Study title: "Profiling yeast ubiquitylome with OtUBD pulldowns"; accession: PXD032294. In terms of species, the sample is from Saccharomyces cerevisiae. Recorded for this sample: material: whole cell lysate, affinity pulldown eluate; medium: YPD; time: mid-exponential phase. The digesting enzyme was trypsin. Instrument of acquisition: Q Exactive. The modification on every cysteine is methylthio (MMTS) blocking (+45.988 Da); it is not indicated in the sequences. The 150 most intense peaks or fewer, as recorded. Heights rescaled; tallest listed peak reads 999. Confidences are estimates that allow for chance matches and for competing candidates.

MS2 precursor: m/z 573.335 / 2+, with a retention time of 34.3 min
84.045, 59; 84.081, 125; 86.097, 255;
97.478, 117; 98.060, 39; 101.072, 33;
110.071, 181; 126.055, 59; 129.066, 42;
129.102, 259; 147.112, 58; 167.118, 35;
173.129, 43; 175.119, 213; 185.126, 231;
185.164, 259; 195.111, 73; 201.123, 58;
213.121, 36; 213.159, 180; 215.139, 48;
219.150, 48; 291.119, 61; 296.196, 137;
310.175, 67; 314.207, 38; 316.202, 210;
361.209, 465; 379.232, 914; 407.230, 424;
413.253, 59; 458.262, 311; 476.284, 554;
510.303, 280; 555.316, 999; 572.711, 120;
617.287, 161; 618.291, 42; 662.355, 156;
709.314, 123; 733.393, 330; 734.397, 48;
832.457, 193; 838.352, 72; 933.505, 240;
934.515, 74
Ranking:
  VLTVASQSGKR 99%
Molecular formula: C48H88N16O16
Explained intensity: 27%
Cleavages seen: 5 of 10
From protein: Enhancer of mRNA-decapping protein 3 (EDC3, P39998)
Location: 59-69
Measured neutral mass: 1144.655 Da
Matched peaks:
ion	m/z
Imm-Q-NH3	84.045
Imm-K-NH3	84.081
Imm-L/I	86.097
Imm-Q	101.072
y_1	175.119
a_2	185.164
b_2	213.159
b_3-H2O	296.196
b_3	314.207
y_6	662.355
y_7	733.393
y_7 iso1	734.397
y_8	832.457
y_9	933.505
y_9 iso1	934.515